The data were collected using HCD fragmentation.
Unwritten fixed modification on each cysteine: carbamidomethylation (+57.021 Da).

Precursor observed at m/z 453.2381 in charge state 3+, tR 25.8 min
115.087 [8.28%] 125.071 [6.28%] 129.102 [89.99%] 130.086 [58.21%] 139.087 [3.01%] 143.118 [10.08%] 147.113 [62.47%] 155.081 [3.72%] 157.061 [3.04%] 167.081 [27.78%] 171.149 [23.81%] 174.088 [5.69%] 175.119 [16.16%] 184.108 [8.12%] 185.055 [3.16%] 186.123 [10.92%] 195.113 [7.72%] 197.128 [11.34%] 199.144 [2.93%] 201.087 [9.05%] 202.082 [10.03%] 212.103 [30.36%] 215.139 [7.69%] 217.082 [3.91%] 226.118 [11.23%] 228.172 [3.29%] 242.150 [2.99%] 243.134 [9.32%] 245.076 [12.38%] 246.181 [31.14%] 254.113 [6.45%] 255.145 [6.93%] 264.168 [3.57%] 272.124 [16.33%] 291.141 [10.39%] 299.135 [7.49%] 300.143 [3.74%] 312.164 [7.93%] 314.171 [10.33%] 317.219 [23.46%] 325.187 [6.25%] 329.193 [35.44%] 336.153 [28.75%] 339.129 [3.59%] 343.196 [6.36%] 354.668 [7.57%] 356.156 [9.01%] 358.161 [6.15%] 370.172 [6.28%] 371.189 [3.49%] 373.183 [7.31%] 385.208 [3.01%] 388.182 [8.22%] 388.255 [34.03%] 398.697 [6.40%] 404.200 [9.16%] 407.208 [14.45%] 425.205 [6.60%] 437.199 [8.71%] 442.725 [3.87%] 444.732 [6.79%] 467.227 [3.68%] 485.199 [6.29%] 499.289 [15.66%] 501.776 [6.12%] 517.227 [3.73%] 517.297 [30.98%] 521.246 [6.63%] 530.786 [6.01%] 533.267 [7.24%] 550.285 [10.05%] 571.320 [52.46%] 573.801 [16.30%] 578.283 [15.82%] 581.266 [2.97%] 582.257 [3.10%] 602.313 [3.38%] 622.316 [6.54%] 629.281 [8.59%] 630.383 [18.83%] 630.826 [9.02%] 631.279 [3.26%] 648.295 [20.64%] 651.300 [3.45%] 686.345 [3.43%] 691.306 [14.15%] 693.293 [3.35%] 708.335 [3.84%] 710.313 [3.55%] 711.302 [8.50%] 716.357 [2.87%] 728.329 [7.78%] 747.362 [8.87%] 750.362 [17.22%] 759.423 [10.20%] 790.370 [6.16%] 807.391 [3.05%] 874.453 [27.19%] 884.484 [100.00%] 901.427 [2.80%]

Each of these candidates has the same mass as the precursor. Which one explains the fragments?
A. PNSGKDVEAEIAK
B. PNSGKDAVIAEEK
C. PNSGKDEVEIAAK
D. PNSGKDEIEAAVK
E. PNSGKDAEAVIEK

Answer: D, PNSGKDEIEAAVK. Tally of matched b and y ions: 10 for A, 10 for B, 12 for C, 17 for D and 10 for E.

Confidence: secure
Assignments:
y_1-H2O	129.102
y_1-NH3	130.086
y_1	147.113
a_2	184.108
b_2	212.103
y_2-H2O	228.172
AAV internal	242.150
y_2	246.181
EAA-H2O internal	254.113
EAA internal	272.124
b_6-H2O^2	291.141
b_3	299.135
b_6^2	300.143
IEA internal	314.171
y_3	317.219
b_4-NH3	339.129
b_4	356.156
DEI internal	358.161
EAAV internal	371.189
IEAA internal	385.208
SGKD internal	388.182
y_4	388.255
b_5-NH3	467.227
y_5-H2O	499.289
y_9^2	501.776
y_5	517.297
b_10^2	521.246
y_11^2	573.801
b_6-H2O	581.266
b_6-NH3	582.257
y_12-NH3^2	622.316
y_6	630.383
y_12^2	630.826
b_7-H2O	710.313
b_7-NH3	711.302
b_7	728.329
y_7	759.423
y_8	874.453